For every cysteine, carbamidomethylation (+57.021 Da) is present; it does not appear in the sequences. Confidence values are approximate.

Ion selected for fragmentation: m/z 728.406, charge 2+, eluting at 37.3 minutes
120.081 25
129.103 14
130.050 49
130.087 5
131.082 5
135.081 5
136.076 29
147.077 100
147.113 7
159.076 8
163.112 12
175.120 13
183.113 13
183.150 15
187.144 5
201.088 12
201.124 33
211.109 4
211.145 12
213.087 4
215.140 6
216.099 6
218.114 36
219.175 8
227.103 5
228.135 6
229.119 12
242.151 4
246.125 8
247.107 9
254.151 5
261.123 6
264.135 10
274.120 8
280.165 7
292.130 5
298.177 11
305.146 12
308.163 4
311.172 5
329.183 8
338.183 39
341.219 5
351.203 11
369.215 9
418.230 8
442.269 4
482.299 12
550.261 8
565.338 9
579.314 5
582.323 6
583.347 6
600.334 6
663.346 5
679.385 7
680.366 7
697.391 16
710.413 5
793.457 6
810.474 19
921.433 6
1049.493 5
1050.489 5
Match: EVPLSALTNILSAQ
Confidence in the match: fairly high, 90%
Modifications: none
Formula: C64H110N16O22
Bond coverage: 6 of 13
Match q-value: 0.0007
Source protein: Plasminogen activator inhibitor 1 (SERPINE1, P05121)
Protein positions: 267-280
Neutral mass: 1454.797 Da
Peptide ends: one end was not made by the enzyme
Ions assigned: y1-17 = 130.050, y1 = 147.077, y2-17 = 201.088, a2 = 201.124, b2-18 = 211.109, y2 = 218.114, b2 = 229.119, a3 = 298.177, y3 = 305.146, b3-18 = 308.163, int LTN-18 = 311.172, int LTN = 329.183, int NIL = 341.219, int PLSA = 369.215, y4 = 418.230, int LTNI = 442.269, int PLSAL = 482.299, b6-18 = 579.314, int PLSALT = 583.347, b7 = 710.413

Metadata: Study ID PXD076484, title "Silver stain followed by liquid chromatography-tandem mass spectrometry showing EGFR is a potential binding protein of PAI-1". The biological material was derived from Homo sapiens. Experimental condition: strain: Panc-1; material: pancreatic ductal adenocarcinoma cells; treatment: pull-down with bait Flag-PAI-1; extract: anti-Flag immunoprecipitate. Protease: trypsin. Instrument: Q Exactive Plus (fragmentation by HCD).